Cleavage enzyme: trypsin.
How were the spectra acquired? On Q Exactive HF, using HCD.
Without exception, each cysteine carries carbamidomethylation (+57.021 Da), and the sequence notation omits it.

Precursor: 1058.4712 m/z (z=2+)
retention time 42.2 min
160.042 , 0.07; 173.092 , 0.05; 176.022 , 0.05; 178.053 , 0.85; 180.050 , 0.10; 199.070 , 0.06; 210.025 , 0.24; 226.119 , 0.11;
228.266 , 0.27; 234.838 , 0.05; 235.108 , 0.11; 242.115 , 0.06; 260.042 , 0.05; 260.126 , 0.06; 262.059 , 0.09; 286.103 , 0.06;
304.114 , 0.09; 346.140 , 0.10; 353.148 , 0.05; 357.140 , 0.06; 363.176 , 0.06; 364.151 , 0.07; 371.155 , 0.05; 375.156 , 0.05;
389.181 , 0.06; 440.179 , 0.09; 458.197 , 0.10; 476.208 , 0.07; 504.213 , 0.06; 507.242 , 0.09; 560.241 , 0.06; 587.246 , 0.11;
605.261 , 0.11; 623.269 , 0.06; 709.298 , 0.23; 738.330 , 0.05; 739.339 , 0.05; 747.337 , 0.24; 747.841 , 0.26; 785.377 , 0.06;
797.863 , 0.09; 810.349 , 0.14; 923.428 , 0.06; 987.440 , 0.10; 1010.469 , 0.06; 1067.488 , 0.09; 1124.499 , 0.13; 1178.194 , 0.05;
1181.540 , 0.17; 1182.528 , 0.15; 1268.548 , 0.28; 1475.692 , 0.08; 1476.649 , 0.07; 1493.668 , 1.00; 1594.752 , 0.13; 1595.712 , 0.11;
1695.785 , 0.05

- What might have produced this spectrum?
  FSESATPQSGGGSLTSDSSGEK
ID confidence: secure

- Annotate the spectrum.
  y16 at 1493.67; y14 at 1268.55; y16^2 iso1 at 747.84; y16^2 at 747.34; y7 at 709.30; y13 at 1181.54; y8 at 810.35; y12 at 1124.50; b2 at 235.11; b6-18 at 605.26; int(PQ) at 226.12; b3-18 at 346.14; int(SES) at 304.11; y5 at 507.24; y17^2 at 797.86; y11 at 1067.49; b16-18 at 1476.65; b3 at 364.15; b5-18 at 504.21; y10 at 1010.47; int(SES-18) at 286.10; b6 at 623.27; int(SAT) at 260.13; y9 at 923.43; int(SAT-18) at 242.12; int(AT) at 173.09; y16-18^2 at 738.33